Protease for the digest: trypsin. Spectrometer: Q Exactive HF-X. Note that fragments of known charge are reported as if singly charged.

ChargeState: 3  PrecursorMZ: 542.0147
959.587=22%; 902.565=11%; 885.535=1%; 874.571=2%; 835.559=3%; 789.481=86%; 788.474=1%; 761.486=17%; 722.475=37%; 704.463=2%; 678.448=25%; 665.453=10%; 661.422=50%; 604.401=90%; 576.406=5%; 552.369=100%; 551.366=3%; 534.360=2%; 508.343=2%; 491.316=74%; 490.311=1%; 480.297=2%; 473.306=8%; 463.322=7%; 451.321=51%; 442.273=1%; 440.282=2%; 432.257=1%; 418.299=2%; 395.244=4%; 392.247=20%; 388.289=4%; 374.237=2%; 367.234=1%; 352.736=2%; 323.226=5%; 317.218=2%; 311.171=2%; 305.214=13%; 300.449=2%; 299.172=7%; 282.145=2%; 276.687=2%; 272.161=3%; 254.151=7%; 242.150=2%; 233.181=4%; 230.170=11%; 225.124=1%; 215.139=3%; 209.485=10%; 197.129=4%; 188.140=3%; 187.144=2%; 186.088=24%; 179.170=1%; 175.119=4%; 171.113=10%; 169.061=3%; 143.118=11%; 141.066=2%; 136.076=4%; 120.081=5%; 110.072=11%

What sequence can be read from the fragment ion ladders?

Precursor at m/z 542.0147 and 3+, hence neutral mass 1623.022 Da.

The y series goes from the C-terminus, and its starting value is water plus a proton (19.018):
y1 451.321: +432.303 = K(+304.21)
y2 552.369: +101.048 = T
y3 665.453: +113.084 = L/I
y4 722.475: +57.022 = G
y5 835.559: +113.084 = L/I
From the last y ion up to MH+: 788.47 = residues not identified by this step

b-ion series, N-terminus onward, starting at 1.007 (a proton):
b1 392.247: +391.240 = S with the terminal +304.21
b2 491.316: +99.069 = V
b3 604.401: +113.085 = L/I
b4 661.422: +57.021 = G
b5 789.481: +128.059 = Q
b6 902.565: +113.084 = L/I
b7 959.587: +57.022 = G
Step from the final b ion to the whole peptide (MH+ - H2O): 646.43 = residues not identified by this step

matched_peptide = [+304.2071]-SVLGQLGITK[+304.2071]; calculated_mass = 1623.022 Da. These steps cannot tell L from I.

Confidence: near certain, 99%
Peaks accounted for: 143.118 is internal LG-CO | 171.113 is internal LG | 186.088 is internal GQ | 187.144 is internal IT-CO | 197.129 is internal IT-H2O | 215.139 is internal IT | 242.150 is internal QL | 254.151 is internal GIT-H2O | 272.161 is internal GIT | 276.687 is y2 2+ | 299.172 is internal LGQ | 305.214 is cleaved tag | 352.736 is y4-H2O 2+ | 392.247 is b1 | 451.321 is y1 | 463.322 is a2 | 473.306 is b2-H2O | 491.316 is b2 | 534.360 is y2-H2O | 552.369 is y2 | 576.406 is a3 | 604.401 is b3 | 661.422 is b4 | 665.453 is y3 | 704.463 is y4-H2O | 722.475 is y4 | 761.486 is a5 | 789.481 is b5 | 835.559 is y5 | 874.571 is a6 | 885.535 is b6-NH3 | 902.565 is b6 | 959.587 is b7